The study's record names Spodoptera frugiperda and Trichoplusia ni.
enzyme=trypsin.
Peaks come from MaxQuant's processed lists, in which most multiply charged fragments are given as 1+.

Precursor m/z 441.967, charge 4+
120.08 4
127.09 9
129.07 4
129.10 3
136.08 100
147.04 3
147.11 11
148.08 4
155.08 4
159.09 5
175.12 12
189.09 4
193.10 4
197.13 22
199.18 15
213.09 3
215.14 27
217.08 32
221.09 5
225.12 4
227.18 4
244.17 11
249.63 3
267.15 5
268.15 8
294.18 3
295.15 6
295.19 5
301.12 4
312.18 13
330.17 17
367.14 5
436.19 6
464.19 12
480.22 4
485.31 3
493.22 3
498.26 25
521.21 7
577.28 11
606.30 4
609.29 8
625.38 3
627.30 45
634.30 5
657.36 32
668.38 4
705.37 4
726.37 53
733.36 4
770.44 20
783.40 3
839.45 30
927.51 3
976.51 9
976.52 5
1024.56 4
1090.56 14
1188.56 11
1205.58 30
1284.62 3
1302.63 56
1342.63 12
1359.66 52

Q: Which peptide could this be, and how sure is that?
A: ELYGPDNHLVEWHR
Confidence: almost certain

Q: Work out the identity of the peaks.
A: [(127.09, "int GP-CO"), (136.08, "imm. Y"), (155.08, "int GP"), (159.09, "imm. W"), (175.12, "y1+"), (193.10, "int YG-CO"), (213.09, "int PD"), (215.14, "a2+"), (221.09, "int YG"), (225.12, "b2-H2O+"), (249.63, "y3++"), (312.18, "y2+"), (367.14, "int DNH"), (464.19, "int PDNH"), (480.22, "int DNHL"), (498.26, "y3+"), (577.28, "int PDNHL"), (609.29, "y4-H2O+"), (627.30, "y4+"), (634.30, "b11++"), (726.37, "y5+"), (839.45, "y6+"), (976.51, "y7+"), (1090.56, "y8+"), (1188.56, "y9-NH3+"), (1205.58, "y9+"), (1284.62, "y10-H2O+"), (1302.63, "y10+"), (1342.63, "y11-NH3+"), (1359.66, "y11+")]